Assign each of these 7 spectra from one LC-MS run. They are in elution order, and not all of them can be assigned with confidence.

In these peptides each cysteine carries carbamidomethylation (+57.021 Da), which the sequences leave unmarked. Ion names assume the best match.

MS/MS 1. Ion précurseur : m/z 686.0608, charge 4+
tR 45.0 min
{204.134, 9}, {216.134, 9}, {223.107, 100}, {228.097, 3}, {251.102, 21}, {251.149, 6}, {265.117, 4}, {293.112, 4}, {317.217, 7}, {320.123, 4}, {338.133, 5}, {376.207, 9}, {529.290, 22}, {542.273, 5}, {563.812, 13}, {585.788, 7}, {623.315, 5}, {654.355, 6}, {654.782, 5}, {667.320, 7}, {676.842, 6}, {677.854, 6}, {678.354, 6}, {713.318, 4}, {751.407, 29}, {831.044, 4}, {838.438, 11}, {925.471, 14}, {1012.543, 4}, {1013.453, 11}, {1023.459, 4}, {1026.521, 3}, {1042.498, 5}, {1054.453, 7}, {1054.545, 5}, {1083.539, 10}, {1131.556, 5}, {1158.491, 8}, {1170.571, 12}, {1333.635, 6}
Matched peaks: none
Peptide call: unassigned

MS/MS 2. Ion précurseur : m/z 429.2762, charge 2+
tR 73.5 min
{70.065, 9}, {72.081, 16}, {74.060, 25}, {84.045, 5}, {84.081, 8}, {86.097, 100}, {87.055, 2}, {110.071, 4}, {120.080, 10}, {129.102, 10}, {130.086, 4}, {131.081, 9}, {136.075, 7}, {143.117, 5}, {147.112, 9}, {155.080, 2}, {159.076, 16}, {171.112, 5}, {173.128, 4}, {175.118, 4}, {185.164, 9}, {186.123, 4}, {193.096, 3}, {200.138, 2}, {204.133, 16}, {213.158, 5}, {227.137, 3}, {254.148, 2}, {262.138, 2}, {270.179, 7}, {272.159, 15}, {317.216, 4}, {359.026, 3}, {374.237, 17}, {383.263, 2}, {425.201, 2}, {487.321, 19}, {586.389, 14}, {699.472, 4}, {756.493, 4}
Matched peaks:
72.081,Imm-V
74.060,Imm-T
84.081,Imm-K-NH3
86.097,Imm-L/I
87.055,Imm-N
129.102,y1-H2O
130.086,y1-NH3
147.112,y1
155.080,b2-H2O
185.164,internal-VL-CO
213.158,internal-VL
254.148,b3-H2O
272.159,b3
374.237,y3
487.321,y4
586.389,y5
Peptide call: ATVVLNIK [moderate]

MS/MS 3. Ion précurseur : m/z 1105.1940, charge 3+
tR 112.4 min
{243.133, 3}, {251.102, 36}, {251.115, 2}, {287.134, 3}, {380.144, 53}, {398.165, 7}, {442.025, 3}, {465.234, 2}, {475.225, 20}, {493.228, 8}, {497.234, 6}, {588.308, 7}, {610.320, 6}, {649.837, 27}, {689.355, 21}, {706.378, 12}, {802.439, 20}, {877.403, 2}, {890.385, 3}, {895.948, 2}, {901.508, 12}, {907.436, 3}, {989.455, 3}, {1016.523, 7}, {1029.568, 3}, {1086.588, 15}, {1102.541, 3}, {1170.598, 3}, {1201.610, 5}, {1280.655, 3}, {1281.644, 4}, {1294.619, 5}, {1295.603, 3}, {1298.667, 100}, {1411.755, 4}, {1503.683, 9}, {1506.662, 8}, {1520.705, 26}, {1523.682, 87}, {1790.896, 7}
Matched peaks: none
Peptide call: not identified

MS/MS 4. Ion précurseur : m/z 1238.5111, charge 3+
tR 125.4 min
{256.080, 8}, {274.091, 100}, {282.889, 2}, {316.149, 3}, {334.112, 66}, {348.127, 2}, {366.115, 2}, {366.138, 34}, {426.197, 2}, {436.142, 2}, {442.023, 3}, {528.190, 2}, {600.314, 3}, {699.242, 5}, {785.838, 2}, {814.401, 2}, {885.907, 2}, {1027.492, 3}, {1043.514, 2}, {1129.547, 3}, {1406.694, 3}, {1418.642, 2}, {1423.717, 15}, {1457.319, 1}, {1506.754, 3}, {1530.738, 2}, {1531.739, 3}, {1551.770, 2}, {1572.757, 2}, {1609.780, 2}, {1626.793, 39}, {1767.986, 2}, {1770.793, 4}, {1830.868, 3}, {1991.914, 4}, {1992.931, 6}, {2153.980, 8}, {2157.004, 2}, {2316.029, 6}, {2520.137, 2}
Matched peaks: none
Peptide call: unknown

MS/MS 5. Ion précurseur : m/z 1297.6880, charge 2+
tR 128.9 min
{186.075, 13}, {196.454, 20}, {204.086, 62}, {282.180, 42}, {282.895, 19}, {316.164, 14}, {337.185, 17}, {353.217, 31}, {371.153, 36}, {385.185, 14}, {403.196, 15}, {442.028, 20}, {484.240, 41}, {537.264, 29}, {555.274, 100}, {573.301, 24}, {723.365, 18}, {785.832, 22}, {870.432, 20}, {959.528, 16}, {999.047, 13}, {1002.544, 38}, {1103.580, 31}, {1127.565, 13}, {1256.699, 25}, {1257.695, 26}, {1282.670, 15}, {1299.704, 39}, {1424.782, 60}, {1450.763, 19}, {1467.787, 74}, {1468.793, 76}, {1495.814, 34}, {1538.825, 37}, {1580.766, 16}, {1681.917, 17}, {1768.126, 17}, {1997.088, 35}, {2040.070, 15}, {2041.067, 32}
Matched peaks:
1127.565,y10
1450.763,b11-NH3
1467.787,b11
1468.793,y13-H2O
Peptide call: (ac)-SFRVRCFLVFLTFYVQGGLSR [weak]; SDPALAPAFSVAPAPVTPSAQIMRAK selected as M+1 [very weak]
More than one peptide fits the precursor and some of the fragments.

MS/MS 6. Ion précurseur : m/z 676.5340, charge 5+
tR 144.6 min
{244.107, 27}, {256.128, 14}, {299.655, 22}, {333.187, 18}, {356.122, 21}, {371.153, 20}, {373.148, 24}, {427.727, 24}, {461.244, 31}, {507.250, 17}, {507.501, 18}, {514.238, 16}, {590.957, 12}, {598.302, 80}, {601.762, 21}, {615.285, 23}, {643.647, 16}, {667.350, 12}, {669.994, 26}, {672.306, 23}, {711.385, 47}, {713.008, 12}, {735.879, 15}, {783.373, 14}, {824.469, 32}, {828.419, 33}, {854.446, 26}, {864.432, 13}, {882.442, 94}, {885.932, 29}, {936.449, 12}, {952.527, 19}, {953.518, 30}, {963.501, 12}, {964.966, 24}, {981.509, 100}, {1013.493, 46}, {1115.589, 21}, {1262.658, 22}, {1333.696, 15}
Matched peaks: none
Peptide call: unknown

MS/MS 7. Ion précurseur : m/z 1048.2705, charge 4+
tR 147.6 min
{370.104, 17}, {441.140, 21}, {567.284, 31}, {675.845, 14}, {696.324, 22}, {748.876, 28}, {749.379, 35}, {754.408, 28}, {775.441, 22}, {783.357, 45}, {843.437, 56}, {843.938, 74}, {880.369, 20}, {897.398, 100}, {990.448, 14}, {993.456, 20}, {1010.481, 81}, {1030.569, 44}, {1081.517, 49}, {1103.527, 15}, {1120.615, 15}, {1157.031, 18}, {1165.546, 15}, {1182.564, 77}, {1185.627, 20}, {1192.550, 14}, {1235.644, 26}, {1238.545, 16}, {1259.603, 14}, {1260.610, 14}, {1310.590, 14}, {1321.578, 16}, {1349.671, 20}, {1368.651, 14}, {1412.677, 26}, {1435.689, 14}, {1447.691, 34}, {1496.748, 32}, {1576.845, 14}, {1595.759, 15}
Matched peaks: none
Peptide call: not identified

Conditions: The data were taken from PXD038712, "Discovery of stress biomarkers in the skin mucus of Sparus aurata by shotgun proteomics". Origin (species): Sparus aurata. Recorded for this sample: material: skin mucus; treatment: hypoxia. Protease for the digest: trypsin. Which instrument? Q Exactive.